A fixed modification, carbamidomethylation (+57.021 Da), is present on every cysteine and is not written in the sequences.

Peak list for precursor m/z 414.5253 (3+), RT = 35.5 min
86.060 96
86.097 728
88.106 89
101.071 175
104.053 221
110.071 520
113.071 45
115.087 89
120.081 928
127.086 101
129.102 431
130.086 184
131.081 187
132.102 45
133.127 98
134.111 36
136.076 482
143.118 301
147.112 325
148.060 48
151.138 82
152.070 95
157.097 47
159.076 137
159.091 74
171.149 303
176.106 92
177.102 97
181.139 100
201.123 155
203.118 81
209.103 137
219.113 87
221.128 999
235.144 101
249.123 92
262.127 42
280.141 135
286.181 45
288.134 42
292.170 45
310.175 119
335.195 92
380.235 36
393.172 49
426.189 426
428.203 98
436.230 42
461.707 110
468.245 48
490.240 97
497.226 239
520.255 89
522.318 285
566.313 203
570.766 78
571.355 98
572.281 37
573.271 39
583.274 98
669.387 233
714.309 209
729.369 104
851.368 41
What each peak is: 104.05 [Imm-M]; 110.07 [Imm-H]; 120.08 [Imm-F]; 129.10 [y1-H2O]; 130.09 [y1-NH3]; 131.08 [internal GT-CO]; 136.08 [Imm-Y]; 147.11 [y1]; 159.08 [internal GT]; 209.10 [internal AH]; 219.11 [internal FA]; 221.13 [a2]; 249.12 [b2]; 280.14 [internal AAH]; 310.18 [y2]; 426.19 [y7 2+]; 461.71 [y8 2+]; 468.25 [y4]; 497.23 [y9 2+]; 570.77 [y10 2+]; 583.27 [y5]; 714.31 [y6]; 851.37 [y7]
Proposed peptides:
1. TFAAHMDGTYK [high, 99%]
Theoretical neutral mass: 1240.5547 Da
Precursor mass error: -0.5 ppm
Backbone bonds with an ion: 9 of 10
Organism: Homo sapiens
Residues whose order the peaks leave open: G8-T9

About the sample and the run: The sample was obtained from Homo sapiens. Experimental condition: strain: HCA2-hTert; material: primary fibroblasts; genotype: ATG5 knockout; treatment: heavy SILAC labeling (13C6 Arg, 13C6 Lys); time: 4 days of labeling; medium: SILAC MEM with 15% dialyzed FBS; setting: confluent quiescent culture; fraction: 6. Fragmentation: HCD.